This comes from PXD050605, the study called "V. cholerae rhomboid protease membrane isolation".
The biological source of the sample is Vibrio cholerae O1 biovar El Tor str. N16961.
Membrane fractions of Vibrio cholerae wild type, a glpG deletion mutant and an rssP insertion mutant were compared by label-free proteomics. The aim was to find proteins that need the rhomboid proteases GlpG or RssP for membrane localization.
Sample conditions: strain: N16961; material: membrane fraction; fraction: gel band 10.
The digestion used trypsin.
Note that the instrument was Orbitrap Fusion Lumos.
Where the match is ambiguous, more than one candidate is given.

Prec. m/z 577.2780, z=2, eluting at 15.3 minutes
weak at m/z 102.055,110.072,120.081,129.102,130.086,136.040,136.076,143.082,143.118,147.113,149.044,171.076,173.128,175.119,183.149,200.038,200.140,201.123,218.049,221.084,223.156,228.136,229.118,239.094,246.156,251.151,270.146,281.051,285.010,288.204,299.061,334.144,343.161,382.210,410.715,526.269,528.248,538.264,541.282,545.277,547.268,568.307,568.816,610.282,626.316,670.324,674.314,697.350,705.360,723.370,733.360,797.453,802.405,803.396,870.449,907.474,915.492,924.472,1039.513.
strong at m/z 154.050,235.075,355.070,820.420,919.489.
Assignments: 147.113 y1 | 610.282 y5 | 723.370 y6 | 820.420 y7 | 410.715 y7^2 | 919.489 y8 | 235.075 b2 | 334.144 b3 | 129.102 y1-H2O | 130.086 y1-NH3 | 705.360 y6-H2O | 802.405 y7-H2O | 803.396 y7-NH3 | 171.076 b2-CH4SO | 270.146 b3-CH4SO | 526.269 b5-H2O | 382.210 internal PIGN | 545.277 internal PIGNY | 674.314 internal PIGNYE | 102.055 E immonium | 136.076 Y immonium
Hits: {"SM(ox)VPIGNYEK": 0.90}
Modified residues: oxidation on M2 | Elemental formula: C50H80N12O17S | Calculated monoisotopic mass: 1152.5485 Da | Intensity explained: 55% | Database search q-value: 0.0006 | From protein: Na(+)-translocating NADH-quinone reductase subunit A (nqrA, Q9KPS1) | Organism: Vibrio cholerae
Likely co-fragmented peptide: IDNIAQSYTK/2 at m/z 576.80, with 229.118 b2 | 343.161 b3 | 626.316 y5 | 697.350 y6 | 1039.513 y9